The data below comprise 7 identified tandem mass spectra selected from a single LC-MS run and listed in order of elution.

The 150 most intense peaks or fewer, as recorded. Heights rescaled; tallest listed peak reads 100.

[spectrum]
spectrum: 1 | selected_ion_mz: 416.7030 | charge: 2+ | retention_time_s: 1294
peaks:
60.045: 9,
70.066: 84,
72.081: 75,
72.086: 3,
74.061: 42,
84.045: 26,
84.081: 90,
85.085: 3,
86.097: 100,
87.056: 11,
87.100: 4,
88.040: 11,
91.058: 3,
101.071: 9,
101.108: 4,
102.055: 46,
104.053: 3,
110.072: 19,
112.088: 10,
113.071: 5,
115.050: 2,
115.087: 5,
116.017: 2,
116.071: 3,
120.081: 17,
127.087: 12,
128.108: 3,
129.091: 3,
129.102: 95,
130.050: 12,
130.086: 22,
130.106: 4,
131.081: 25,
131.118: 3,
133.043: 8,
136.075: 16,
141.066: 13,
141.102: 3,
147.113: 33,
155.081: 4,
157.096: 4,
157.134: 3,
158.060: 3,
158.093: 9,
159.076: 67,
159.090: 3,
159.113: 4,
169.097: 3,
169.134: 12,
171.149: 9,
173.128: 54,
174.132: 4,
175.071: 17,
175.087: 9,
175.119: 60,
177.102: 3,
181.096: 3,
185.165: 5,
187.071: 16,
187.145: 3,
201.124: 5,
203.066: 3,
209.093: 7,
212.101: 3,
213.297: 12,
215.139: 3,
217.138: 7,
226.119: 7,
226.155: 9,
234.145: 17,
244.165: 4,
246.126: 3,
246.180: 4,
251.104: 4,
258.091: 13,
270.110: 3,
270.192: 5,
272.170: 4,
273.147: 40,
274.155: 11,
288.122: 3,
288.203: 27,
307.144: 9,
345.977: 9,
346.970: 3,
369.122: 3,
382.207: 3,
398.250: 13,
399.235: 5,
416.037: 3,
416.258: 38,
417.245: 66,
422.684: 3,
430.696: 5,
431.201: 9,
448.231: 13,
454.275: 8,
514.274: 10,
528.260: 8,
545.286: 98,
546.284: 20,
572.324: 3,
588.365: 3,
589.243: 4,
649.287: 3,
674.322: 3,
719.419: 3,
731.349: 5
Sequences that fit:
- TGEPC(+57.02)IR: secure, 99%
Labelled peaks: 175.119 [y1], 288.203 [y2], 448.231 [y3], 545.286 [y4], 273.147 [y4++], 674.322 [y5], 731.349 [y6], 159.076 [b2], 288.122 [b3], 158.093 [y1-NH3], 270.192 [y2-H2O], 528.260 [y4-NH3], 141.066 [b2-H2O], 270.110 [b3-H2O], 74.061 [a1], 131.081 [a2], 70.066 [imm(P)], 84.045 [imm(E-H2O)], 86.097 [imm(L/I)], 102.055 [imm(E)], 112.088 [imm(R-NH3)], 133.043 [imm(C(cam))], 87.100 [imm(L/I) isotope], 546.284 [y4 isotope]

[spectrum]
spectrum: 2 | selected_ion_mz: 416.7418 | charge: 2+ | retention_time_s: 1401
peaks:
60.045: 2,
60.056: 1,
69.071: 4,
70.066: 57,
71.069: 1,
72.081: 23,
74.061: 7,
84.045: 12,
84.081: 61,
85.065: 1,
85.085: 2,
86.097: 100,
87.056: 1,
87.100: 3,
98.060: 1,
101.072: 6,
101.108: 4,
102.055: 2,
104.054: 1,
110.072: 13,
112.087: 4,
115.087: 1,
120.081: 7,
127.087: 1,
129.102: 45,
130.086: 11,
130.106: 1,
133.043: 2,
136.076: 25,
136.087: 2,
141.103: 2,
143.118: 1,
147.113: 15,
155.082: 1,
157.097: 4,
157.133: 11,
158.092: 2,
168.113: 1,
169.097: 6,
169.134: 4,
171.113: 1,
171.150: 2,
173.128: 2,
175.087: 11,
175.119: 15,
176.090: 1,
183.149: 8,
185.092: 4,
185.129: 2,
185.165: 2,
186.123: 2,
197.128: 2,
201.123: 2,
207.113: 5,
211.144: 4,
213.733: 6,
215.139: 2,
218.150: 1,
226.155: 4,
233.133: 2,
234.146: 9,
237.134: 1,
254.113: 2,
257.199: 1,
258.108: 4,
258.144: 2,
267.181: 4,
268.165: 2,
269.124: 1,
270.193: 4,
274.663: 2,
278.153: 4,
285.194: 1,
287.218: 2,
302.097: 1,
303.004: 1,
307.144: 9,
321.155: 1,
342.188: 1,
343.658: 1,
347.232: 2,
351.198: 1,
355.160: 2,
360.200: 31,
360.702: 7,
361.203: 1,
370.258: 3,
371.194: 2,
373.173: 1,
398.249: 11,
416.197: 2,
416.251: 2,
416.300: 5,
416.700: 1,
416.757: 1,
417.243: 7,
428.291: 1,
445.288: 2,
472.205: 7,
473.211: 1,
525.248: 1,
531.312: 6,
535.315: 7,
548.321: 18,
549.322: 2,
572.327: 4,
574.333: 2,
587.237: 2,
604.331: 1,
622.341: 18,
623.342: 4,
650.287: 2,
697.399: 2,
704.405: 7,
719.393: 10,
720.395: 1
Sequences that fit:
- IPSSTLSK: secure, 99%
Labelled peaks: 147.113 [y1], 234.146 [y2], 347.232 [y3], 535.315 [y5], 622.341 [y6], 719.393 [y7], 360.200 [y7++], 211.144 [b2], 129.102 [y1-H2O], 130.086 [y1-NH3], 604.331 [y6-H2O], 351.198 [y7-H2O++], 183.149 [a2], 373.173 [PSST internal], 60.045 [imm(S)], 70.066 [imm(P)], 74.061 [imm(T)], 84.081 [imm(K-NH3)], 86.097 [imm(L/I)], 101.108 [imm(K)], 71.069 [imm(P) isotope], 85.085 [imm(K-NH3) isotope], 87.100 [imm(L/I) isotope], 130.106 [y1-H2O isotope], 360.702 [y7++ isotope], 361.203 [y7++ 2nd isotope], 623.342 [y6 isotope], 720.395 [y7 isotope]

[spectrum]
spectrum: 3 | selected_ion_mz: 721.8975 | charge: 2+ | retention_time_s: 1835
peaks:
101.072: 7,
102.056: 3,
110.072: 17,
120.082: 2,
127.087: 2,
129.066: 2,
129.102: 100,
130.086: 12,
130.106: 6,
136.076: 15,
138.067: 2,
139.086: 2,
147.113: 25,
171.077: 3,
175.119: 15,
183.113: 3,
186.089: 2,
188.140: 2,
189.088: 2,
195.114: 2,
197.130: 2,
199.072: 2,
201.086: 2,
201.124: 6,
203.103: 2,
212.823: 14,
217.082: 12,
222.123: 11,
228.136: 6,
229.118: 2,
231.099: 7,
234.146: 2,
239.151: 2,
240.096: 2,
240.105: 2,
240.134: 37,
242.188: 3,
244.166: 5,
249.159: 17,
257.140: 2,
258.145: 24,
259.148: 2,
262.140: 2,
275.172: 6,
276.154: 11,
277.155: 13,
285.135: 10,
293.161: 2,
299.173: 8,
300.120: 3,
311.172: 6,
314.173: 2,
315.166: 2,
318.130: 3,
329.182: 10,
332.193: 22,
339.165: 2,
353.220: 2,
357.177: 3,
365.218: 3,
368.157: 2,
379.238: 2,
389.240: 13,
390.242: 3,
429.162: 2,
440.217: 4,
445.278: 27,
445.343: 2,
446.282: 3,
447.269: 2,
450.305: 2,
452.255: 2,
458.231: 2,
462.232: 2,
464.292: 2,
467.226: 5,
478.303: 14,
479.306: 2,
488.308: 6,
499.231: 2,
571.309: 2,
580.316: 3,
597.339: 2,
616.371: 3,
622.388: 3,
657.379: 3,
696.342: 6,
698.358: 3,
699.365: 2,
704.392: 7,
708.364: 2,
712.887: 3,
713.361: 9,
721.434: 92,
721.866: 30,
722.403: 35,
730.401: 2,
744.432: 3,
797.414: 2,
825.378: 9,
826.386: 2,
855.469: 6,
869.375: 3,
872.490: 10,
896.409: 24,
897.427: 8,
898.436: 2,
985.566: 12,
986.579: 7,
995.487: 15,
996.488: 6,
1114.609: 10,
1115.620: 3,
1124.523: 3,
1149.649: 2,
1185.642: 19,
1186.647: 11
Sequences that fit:
- EKAELQQQVLEK: secure, 99%
Labelled peaks: 147.113 [y1], 276.154 [y2], 389.240 [y3], 488.308 [y4], 616.371 [y5], 744.432 [y6], 872.490 [y7], 985.566 [y8], 1114.609 [y9], 1185.642 [y10], 657.379 [y11++], 258.145 [b2], 329.182 [b3], 458.231 [b4], 571.309 [b5], 129.102 [y1-H2O], 130.086 [y1-NH3], 855.469 [y7-NH3], 240.134 [b2-H2O], 311.172 [b3-H2O], 440.217 [b4-H2O], 102.056 [a1], 712.887 [precursor-H2O++], 314.173 [AEL internal], 101.072 [imm(Q)], 130.106 [y1-H2O isotope], 259.148 [b2 isotope], 390.242 [y3 isotope], 1115.620 [y9 isotope], 1186.647 [y10 isotope]

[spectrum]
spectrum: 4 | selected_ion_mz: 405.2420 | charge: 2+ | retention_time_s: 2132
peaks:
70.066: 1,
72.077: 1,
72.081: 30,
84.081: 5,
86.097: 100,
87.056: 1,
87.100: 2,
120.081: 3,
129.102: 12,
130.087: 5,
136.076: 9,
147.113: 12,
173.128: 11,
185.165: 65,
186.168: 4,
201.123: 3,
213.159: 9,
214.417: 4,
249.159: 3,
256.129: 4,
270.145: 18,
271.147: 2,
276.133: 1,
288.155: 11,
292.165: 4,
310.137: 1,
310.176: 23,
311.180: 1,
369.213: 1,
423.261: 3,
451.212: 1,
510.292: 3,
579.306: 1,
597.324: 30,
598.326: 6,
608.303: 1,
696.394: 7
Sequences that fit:
- LVSSLYK: secure, 99%
Labelled peaks: 147.113 [y1], 310.176 [y2], 423.261 [y3], 510.292 [y4], 597.324 [y5], 696.394 [y6], 213.159 [b2], 129.102 [y1-H2O], 130.087 [y1-NH3], 292.165 [y2-H2O], 369.213 [b4-H2O], 185.165 [a2], 173.128 [SL-CO internal], 201.123 [SL internal], 270.145 [SSL-H2O internal], 288.155 [SSL internal], 72.081 [imm(V)], 84.081 [imm(K-NH3)], 86.097 [imm(L/I)], 136.076 [imm(Y)], 87.100 [imm(L/I) isotope], 186.168 [a2 isotope], 271.147 [SSL-H2O internal isotope], 311.180 [y2 isotope], 598.326 [y5 isotope]

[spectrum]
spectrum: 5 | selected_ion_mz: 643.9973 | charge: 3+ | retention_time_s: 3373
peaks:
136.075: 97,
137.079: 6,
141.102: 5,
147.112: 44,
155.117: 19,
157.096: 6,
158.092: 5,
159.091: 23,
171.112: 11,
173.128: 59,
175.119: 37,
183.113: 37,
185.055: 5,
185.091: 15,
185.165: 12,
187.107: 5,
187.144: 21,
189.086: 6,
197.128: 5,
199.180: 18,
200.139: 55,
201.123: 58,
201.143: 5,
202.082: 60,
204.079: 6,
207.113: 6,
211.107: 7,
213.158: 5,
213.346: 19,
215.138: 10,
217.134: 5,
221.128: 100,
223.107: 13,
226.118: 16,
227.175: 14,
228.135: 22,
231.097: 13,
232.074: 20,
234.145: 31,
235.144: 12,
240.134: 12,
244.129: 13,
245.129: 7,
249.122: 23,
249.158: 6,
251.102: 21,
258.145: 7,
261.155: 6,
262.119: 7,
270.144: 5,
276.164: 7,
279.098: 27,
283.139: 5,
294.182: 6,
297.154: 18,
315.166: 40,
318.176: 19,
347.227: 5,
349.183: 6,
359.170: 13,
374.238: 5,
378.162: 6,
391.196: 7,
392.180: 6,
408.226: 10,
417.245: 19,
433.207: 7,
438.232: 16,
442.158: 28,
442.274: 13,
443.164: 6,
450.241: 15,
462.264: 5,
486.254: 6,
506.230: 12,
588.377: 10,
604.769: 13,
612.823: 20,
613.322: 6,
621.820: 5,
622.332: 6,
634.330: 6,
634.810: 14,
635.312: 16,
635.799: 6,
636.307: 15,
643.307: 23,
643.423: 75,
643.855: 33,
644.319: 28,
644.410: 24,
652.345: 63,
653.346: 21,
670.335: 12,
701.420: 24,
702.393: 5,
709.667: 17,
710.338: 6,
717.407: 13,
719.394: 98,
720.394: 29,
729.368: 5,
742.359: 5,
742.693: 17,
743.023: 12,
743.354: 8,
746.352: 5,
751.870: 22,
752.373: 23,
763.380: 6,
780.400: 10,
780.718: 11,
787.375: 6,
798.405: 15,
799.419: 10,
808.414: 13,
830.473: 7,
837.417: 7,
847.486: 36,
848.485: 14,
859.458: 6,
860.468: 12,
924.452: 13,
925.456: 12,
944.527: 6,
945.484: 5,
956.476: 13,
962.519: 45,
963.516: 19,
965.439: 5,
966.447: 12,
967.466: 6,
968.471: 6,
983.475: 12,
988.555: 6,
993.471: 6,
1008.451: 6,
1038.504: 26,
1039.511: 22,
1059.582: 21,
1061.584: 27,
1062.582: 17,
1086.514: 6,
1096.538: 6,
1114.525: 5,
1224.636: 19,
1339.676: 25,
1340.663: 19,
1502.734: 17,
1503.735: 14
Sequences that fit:
- LSNIYDYVDKPSTSLSK: secure, 99%
Labelled peaks: 147.112 [y1], 234.145 [y2], 347.227 [y3], 719.394 [y7], 847.486 [y8], 962.519 [y9], 1061.584 [y10], 1224.636 [y11], 612.823 [y11++], 1339.676 [y12], 670.335 [y12++], 1502.734 [y13], 751.870 [y13++], 808.414 [y14++], 201.123 [b2], 315.166 [b3], 945.484 [y9-NH3], 183.113 [b2-H2O], 297.154 [b3-H2O], 173.128 [a2], 378.162 [DYV internal], 391.196 [NIY internal], 392.180 [IYD internal], 442.158 [YDY internal], 486.254 [PSTSL internal], 136.075 [imm(Y)], 137.079 [imm(Y) isotope], 443.164 [YDY internal isotope], 613.322 [y11++ isotope], 720.394 [y7 isotope], 752.373 [y13++ isotope], 848.485 [y8 isotope], 963.516 [y9 isotope], 1062.582 [y10 isotope], 1503.735 [y13 isotope]

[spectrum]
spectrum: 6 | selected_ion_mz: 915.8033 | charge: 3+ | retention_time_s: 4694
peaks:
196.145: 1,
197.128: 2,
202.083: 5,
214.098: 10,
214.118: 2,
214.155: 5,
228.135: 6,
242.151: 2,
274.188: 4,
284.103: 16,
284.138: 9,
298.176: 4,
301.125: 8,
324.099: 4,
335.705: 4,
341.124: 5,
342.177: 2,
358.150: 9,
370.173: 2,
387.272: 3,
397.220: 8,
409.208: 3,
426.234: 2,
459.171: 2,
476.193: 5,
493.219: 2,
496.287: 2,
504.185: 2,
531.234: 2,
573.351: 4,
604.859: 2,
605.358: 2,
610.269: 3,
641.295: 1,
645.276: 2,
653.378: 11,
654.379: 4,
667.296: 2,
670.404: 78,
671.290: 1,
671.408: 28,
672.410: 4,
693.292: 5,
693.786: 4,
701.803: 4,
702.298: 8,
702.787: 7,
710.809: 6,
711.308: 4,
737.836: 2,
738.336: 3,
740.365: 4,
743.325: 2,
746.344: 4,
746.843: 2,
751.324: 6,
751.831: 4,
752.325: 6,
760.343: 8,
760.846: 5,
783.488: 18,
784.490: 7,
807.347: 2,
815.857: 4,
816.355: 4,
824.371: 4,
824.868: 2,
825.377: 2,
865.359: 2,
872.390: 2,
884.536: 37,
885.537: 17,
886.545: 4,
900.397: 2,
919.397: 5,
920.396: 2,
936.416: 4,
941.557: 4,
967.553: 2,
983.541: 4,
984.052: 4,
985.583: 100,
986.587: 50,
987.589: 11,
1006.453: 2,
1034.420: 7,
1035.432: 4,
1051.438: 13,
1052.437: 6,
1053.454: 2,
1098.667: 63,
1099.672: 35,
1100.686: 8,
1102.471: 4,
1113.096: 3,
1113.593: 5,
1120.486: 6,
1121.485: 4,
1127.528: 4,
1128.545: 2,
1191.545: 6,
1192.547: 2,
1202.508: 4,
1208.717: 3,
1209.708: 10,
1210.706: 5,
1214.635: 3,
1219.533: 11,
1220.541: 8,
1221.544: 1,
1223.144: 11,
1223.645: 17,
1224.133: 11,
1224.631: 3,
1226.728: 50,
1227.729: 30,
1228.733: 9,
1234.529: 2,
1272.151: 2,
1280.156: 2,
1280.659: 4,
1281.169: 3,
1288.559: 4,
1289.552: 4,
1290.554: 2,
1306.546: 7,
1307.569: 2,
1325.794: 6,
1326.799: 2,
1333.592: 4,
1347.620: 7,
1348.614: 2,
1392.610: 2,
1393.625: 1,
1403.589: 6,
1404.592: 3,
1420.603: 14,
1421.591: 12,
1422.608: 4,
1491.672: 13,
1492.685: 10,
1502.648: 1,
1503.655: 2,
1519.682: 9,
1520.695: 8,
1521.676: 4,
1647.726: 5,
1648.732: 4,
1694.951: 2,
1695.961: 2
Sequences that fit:
- WNGYC(+57.02)VRDPASNVQITTIPWIVR: secure, 99%
Labelled peaks: 274.188 [y2], 387.272 [y3], 573.351 [y4], 670.404 [y5], 335.705 [y5++], 783.488 [y6], 884.536 [y7], 985.583 [y8], 1098.667 [y9], 1226.728 [y10], 1325.794 [y11], 1694.951 [y15], 983.541 [y17++], 1113.096 [y19++], 1223.144 [y21++], 1280.156 [y22++], 301.125 [b2], 358.150 [b3], 936.416 [b7], 1051.438 [b8], 1219.533 [b10], 610.269 [b10++], 1306.546 [b11], 1420.603 [b12], 710.809 [b12++], 1519.682 [b13], 760.343 [b13++], 1647.726 [b14], 824.371 [b14++], 653.378 [y5-NH3], 1208.717 [y10-H2O], 1209.708 [y10-NH3], 604.859 [y10-H2O++], 605.358 [y10-NH3++], 1214.635 [y21-NH3++], 284.103 [b2-NH3], 341.124 [b3-NH3], 504.185 [b4-NH3], 919.397 [b7-NH3], 1034.420 [b8-NH3], 1202.508 [b10-NH3], 1288.559 [b11-H2O], 645.276 [b11-NH3++], 1403.589 [b12-NH3], 701.803 [b12-H2O++], 702.298 [b12-NH3++], 1502.648 [b13-NH3], 751.324 [b13-H2O++], 815.857 [b14-NH3++], 872.390 [b15-NH3++], 1392.610 [a12], 1491.672 [a13], 202.083 [SN internal], 214.118 [NV internal], 214.155 [QI-CO internal], 228.135 [VQ internal], 242.151 [QI internal], 284.138 [PW internal], 324.099 [YC(+57.02) internal], 342.177 [NVQ internal], 370.173 [PASN internal], 397.220 [IPW internal], 531.234 [C(+57.02)VRD internal], 654.379 [y5-NH3 isotope], 671.408 [y5 isotope], 672.410 [y5 2nd isotope], 711.308 [b12++ isotope], 751.831 [b13-H2O++ isotope], 760.846 [b13++ isotope], 784.490 [y6 isotope], 816.355 [b14-NH3++ isotope], 824.868 [b14++ isotope], 825.377 [b14++ 2nd isotope], 885.537 [y7 isotope], 886.545 [y7 2nd isotope], 920.396 [b7-NH3 isotope], 986.587 [y8 isotope], 987.589 [y8 2nd isotope], 1035.432 [b8-NH3 isotope], 1052.437 [b8 isotope], 1099.672 [y9 isotope], 1113.593 [y19++ isotope], 1210.706 [y10-NH3 isotope], 1220.541 [b10 isotope], 1221.544 [b10 2nd isotope], 1223.645 [y21++ isotope], 1227.729 [y10 isotope], 1228.733 [y10 2nd isotope], 1280.659 [y22++ isotope], 1281.169 [y22++ 2nd isotope], 1289.552 [b11-H2O isotope], 1290.554 [b11-H2O 2nd isotope], 1326.799 [y11 isotope], 1393.625 [a12 isotope], 1404.592 [b12-NH3 isotope], 1492.685 [a13 isotope], 1503.655 [b13-NH3 isotope], 1520.695 [b13 isotope], 1648.732 [b14 isotope], 1695.961 [y15 isotope]

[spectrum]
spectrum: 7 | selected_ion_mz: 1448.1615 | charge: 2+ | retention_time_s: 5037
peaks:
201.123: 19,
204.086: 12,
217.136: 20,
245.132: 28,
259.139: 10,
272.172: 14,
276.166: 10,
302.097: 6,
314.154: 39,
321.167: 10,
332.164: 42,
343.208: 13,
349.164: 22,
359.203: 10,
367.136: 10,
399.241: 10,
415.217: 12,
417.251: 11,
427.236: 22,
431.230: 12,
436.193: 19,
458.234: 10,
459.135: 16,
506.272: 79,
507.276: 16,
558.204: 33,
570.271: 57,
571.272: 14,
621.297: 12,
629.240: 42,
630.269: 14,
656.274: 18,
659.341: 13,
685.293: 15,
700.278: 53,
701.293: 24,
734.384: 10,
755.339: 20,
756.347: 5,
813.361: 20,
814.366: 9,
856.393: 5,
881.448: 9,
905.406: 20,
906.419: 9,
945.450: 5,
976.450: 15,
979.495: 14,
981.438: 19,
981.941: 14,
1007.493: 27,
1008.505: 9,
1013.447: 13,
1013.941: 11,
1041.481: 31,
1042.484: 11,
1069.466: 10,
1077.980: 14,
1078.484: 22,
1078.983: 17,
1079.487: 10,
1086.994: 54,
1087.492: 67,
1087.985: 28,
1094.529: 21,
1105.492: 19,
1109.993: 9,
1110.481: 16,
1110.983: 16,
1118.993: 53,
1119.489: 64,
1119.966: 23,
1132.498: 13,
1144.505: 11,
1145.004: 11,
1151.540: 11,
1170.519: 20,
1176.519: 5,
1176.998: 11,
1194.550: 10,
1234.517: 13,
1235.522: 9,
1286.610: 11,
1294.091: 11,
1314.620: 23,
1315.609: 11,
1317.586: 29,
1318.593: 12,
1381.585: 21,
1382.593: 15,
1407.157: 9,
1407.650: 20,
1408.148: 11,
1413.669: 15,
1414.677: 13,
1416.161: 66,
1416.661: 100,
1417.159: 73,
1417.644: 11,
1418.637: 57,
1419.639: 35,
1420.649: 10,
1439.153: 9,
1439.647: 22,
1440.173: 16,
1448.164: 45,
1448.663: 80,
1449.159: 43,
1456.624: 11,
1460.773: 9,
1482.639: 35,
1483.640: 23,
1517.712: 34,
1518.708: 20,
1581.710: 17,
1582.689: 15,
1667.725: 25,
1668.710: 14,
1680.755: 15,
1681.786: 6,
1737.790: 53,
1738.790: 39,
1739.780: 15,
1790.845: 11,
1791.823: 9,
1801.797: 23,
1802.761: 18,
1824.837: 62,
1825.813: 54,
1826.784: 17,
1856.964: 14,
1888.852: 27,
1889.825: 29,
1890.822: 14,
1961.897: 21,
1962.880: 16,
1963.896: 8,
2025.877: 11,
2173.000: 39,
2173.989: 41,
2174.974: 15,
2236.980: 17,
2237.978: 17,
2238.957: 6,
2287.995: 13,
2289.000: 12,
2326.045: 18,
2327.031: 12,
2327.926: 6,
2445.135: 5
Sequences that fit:
- IMSIVDPNHSGYVTFEC(+57.02)FLDFM(+15.99)TR: secure, 99%
Labelled peaks: 276.166 [y2], 570.271 [y4], 685.293 [y5], 945.450 [y7], 1105.492 [y8], 1234.517 [y9], 1381.585 [y10], 1482.639 [y11], 1581.710 [y12], 1801.797 [y14], 1888.852 [y15], 2025.877 [y16], 1013.447 [y16++], 2236.980 [y18], 1118.993 [y18++], 1176.519 [y19++], 245.132 [b2], 332.164 [b3], 659.341 [b6], 1007.493 [b9], 1094.529 [b10], 1151.540 [b11], 1314.620 [b12], 1413.669 [b13], 1790.845 [b16], 2326.045 [b20], 259.139 [y2-NH3], 359.203 [y3-CH4SO], 506.272 [y4-CH4SO], 621.297 [y5-CH4SO], 734.384 [y6-CH4SO], 881.448 [y7-CH4SO], 1041.481 [y8-CH4SO], 1170.519 [y9-CH4SO], 1418.637 [y11-CH4SO], 1517.712 [y12-CH4SO], 1737.790 [y14-CH4SO], 1824.837 [y15-CH4SO], 1961.897 [y16-CH4SO], 1086.994 [y18-CH4SO++], 1109.993 [y18-H2O++], 1110.481 [y18-NH3++], 2287.995 [y19-CH4SO], 1144.505 [y19-CH4SO++], 1317.586 [y22-NH3++], 314.154 [b3-H2O], 427.236 [b4-H2O], 217.136 [a2], 1416.161 [precursor-CH4SO++], 1439.153 [precursor-H2O++], 1439.647 [precursor-NH3++], 1448.164 [precursor++], 349.164 [PNH internal], 415.217 [SIVD internal], 431.230 [MSIV internal], 436.193 [PNHS internal], 656.274 [PNHSGY internal], 507.276 [y4-CH4SO isotope], 571.272 [y4 isotope], 1013.941 [y16++ isotope], 1042.484 [y8-CH4SO isotope], 1087.492 [y18-CH4SO++ isotope], 1087.985 [y18-CH4SO++ 2nd isotope], 1110.983 [y18-NH3++ isotope], 1119.489 [y18++ isotope], 1145.004 [y19-CH4SO++ isotope], 1235.522 [y9 isotope], 1382.593 [y10 isotope], 1414.677 [b13 isotope], 1416.661 [precursor-CH4SO++ isotope], 1417.159 [precursor-CH4SO++ 2nd isotope], 1419.639 [y11-CH4SO isotope], 1420.649 [y11-CH4SO 2nd isotope], 1448.663 [precursor++ isotope], 1449.159 [precursor++ 2nd isotope], 1483.640 [y11 isotope], 1518.708 [y12-CH4SO isotope], 1738.790 [y14-CH4SO isotope], 1739.780 [y14-CH4SO 2nd isotope], 2237.978 [y18 isotope], 2289.000 [y19-CH4SO isotope], 2327.031 [b20 isotope]

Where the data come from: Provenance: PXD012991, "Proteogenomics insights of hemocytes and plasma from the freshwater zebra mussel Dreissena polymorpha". Sample species: Dreissena polymorpha. Enzyme: trypsin. Run on Q Exactive.